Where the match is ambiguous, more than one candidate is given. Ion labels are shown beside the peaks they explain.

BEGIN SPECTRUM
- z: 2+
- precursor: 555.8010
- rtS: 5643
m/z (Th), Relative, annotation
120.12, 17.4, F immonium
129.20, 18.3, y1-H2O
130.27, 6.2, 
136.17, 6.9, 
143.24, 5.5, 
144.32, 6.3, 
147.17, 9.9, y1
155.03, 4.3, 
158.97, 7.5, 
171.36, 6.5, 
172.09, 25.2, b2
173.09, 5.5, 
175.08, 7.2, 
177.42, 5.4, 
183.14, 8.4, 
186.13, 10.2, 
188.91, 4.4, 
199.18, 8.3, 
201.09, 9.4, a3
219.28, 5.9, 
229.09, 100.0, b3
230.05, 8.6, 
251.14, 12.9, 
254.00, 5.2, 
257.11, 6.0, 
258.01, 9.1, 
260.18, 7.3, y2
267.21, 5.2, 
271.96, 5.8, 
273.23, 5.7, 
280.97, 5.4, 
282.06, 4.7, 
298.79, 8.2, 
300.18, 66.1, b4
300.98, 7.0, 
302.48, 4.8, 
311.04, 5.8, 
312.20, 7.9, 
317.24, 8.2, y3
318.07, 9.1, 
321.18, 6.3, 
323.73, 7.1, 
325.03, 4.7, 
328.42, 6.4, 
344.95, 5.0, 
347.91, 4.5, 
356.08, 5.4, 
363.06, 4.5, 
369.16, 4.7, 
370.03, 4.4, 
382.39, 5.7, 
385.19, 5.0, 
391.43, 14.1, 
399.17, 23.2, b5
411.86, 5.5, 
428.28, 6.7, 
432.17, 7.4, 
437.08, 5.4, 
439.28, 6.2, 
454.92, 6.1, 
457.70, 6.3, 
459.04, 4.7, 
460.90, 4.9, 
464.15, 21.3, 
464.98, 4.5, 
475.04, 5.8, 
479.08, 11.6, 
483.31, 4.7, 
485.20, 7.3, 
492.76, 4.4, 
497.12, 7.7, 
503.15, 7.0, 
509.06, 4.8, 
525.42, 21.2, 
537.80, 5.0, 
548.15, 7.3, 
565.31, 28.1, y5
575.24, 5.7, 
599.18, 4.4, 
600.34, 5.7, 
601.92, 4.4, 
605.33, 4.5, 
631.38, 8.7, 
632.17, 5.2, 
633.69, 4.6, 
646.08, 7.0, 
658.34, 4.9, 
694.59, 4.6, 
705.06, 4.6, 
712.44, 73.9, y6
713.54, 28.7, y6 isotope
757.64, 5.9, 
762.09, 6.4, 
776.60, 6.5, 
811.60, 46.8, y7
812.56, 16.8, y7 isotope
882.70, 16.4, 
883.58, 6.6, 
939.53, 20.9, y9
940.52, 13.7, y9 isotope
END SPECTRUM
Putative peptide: (carb)-GAGAVFTFGLK
How sure: probable
Runners-up: none
Modified residues: carbamylation on the N-terminus | Error: +0.5 ppm | Backbone bonds with an ion: 8 of 10 | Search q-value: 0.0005 | Species: Methylorubrum extorquens | Stretches of unproven order: G1-A2, T7-F8

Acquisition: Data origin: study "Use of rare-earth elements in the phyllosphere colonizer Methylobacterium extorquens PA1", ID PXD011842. Species of origin: Methylorubrum extorquens PA1. Sample conditions: strain: PA1; material: bacterial cells. Digested with trypsin. Recorded with HCD fragmentation (instrument: Orbitrap Fusion). Low-resolution MS/MS; allow 0.5 m/z on fragment masses.